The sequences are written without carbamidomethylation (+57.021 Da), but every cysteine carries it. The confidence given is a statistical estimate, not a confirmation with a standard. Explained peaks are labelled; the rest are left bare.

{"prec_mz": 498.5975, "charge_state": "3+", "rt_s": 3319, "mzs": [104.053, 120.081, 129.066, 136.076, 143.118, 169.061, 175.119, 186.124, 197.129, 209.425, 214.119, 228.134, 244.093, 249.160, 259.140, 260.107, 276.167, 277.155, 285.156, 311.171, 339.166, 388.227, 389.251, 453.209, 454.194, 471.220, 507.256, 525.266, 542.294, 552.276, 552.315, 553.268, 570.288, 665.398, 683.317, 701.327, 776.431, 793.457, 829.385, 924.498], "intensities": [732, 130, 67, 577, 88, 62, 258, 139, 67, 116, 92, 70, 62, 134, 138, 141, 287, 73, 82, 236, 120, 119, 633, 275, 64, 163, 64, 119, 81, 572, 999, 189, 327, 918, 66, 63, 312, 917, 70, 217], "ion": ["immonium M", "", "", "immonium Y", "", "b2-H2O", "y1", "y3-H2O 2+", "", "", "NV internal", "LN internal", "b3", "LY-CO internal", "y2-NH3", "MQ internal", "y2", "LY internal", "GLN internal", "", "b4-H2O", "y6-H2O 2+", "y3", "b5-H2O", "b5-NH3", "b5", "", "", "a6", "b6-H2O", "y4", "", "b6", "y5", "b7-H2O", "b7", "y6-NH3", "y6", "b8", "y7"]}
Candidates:
* EGGLNVMQLYLTR, high, 99%
Modified residues: none; Molecular formula: C65H108N18O20S; Precursor mass error: -0.1 ppm; Share of listed intensity explained: 89%; Backbone bonds with an ion: 9 of 12; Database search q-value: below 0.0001; Protein: ABC transporter (frcB, Q0K137); Position in protein: 210-222; Species: Cupriavidus necator; Residues whose order the peaks leave open: E1-G3, L4-N5

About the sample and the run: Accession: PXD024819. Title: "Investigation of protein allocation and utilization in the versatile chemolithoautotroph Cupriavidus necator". Sample: Cupriavidus necator H16. Sample conditions: strain: H16 (DSM 428); genome: GCA_000009285.2; material: whole cells; setting: chemostat steady state; medium: minimal medium, ammonium limitation (fructose carbon source); dilution rate: 0.20 per hour. Digested with trypsin. Measured on Q Exactive HF (HCD).